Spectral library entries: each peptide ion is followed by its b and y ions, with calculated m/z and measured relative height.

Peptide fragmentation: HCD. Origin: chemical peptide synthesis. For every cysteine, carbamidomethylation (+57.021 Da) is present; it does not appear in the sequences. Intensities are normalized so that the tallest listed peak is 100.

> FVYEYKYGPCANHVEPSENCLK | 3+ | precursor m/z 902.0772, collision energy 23
247.144	55	b2
410.207	17	b3
539.250	35	b4
606.788	27	y10^2
702.313	18	b5
815.361	58	b13^2
827.869	42	y14^2
847.398	94	y7
856.380	98	y15^2
864.896	64	b14^2
929.417	82	b15^2
937.912	100	y16^2
976.440	91	y8
993.472	38	b7
1001.959	44	y17^2
1050.493	15	b8
1075.509	38	y9
1083.491	55	y18^2
1085.981	21	b18^2
1143.002	18	b19^2
1148.012	39	y19^2
1229.544	47	y20^2

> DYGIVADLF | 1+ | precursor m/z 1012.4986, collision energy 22
166.086	4	y1
279.098	2	b2
279.170	3	y2
336.119	17	b3
449.203	50	b4
465.234	3	y4
548.271	48	b5
564.303	20	y5
619.309	35	b6
734.336	61	b7
847.420	100	b8

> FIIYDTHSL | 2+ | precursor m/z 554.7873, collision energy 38
110.071	100	imm H
132.102	3	y1
219.134	7	y2
261.160	87	b2
356.193	95	y3
374.244	2	b3
457.241	43	y4
572.267	36	y5
735.331	53	y6
848.415	31	y7
961.499	2	y8

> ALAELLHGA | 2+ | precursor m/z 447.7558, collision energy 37
147.076	1	y2
185.128	41	b2
256.166	4	b3
284.135	100	y3
397.219	14	y4
510.303	9	y5
639.346	8	y6
710.383	15	y7

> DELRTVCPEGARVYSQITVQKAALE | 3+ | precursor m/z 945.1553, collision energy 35
148.060	16	y1
245.077	16	b2
261.145	33	y2
358.161	3	b3
403.219	6	y4
437.708	11	b7^2
514.262	9	b4
531.314	26	y5
550.756	4	b9^2
615.310	6	b5
659.372	9	y6
692.836	10	b12^2
714.378	13	b6
742.370	7	b13^2
823.901	17	b14^2
867.417	20	b15^2
874.409	26	b7
931.447	96	b16^2
987.989	47	b17^2
1038.513	87	b18^2
1088.047	66	b19^2
1100.504	17	b9
1152.076	100	b20^2
1160.602	66	y21^2
1216.124	17	b21^2

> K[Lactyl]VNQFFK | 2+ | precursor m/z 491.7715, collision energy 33
147.113	40	y1
294.181	43	y2
300.192	17	b2
342.179	12	y5^2
414.235	11	b3
441.250	35	y3
542.293	15	b4
569.308	9	y4
683.351	100	y5
689.362	8	b5
782.420	53	y6

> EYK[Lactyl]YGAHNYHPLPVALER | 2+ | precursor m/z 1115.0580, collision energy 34
175.119	30	y1
304.162	6	y2
488.283	8	y4
493.229	14	b3
684.404	45	y6
723.386	11	y12^2
868.947	6	y15^2
894.541	100	y8
1031.600	34	y9
1035.453	15	b8
1194.663	23	y10
1198.516	8	b9
1308.706	26	y11
1335.575	13	b10
1445.765	19	y12
1516.802	6	y13
1573.823	13	y14

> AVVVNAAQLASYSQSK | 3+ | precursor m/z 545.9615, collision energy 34
147.113	18	y1
171.113	62	b2
181.605	5	y3^2
225.121	2	y4^2
234.145	20	y2
270.181	29	b3
306.653	2	y5^2
350.169	1	y6^2
362.203	13	y3
369.250	8	b4
449.235	47	y4
483.293	9	b5
554.330	30	b6
612.299	34	y5
625.367	9	b7
699.331	100	y6
753.425	11	b8
770.368	87	y7
866.509	3	b9
883.452	48	y8
1011.511	14	y9
1082.548	14	y10
1153.585	7	y11
1267.628	7	y12

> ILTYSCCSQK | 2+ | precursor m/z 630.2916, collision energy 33
147.113	13	y1
227.175	22	b2
275.171	4	y2
328.223	8	b3
362.203	11	y3
522.234	12	y4
682.265	15	y5
769.297	57	y6
932.360	31	y7
1033.408	100	y8
1146.492	18	y9